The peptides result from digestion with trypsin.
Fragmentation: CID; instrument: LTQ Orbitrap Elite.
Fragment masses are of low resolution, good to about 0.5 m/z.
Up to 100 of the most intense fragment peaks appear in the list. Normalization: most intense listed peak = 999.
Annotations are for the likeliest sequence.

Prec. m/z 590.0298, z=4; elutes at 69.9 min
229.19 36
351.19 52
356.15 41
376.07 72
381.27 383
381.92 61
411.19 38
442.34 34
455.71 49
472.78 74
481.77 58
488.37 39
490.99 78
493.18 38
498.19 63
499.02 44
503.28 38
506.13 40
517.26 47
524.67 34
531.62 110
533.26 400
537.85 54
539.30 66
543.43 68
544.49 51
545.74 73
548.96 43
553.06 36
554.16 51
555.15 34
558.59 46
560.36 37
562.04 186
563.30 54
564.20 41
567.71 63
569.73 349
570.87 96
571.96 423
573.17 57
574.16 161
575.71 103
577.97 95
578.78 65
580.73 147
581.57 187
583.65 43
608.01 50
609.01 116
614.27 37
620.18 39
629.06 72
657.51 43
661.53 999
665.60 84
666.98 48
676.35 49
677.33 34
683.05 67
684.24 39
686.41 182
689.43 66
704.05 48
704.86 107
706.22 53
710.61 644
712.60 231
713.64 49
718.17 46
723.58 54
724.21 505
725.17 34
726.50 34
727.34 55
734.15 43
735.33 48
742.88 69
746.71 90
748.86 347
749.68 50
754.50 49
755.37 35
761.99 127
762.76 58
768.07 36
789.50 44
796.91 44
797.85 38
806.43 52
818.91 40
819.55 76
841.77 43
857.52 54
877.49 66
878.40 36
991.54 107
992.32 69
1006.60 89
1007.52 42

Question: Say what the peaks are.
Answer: {"539.30": "y5", "676.35": "y6", "562.04": "y16+++", "991.54": "y19++", "661.53": "y19+++", "710.61": "y20+++", "748.86": "y21+++", "229.19": "b2", "376.07": "b3", "577.97": "b11++", "761.99": "y14-H2O++"}

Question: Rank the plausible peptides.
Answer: IDM[Oxidation]PMAAAAHEVESVLHDGGYK - high, 85% or IDMPM[Oxidation]AAAAHEVESVLHDGGYK - very low, 10%

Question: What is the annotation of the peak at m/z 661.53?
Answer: mz=661.53; ion=y19+++; description=the last 19 residues (PMAAAAHEVESVLHDGGYK), charge 3+

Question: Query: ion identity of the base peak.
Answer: Assignment for m/z 661.53: y19+++, i.e. the last 19 residues (PMAAAAHEVESVLHDGGYK), charge 3+.

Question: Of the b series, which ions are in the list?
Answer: b2, b3 and b11.

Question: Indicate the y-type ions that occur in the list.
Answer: y5, y6, y16, y19, y20 and y21.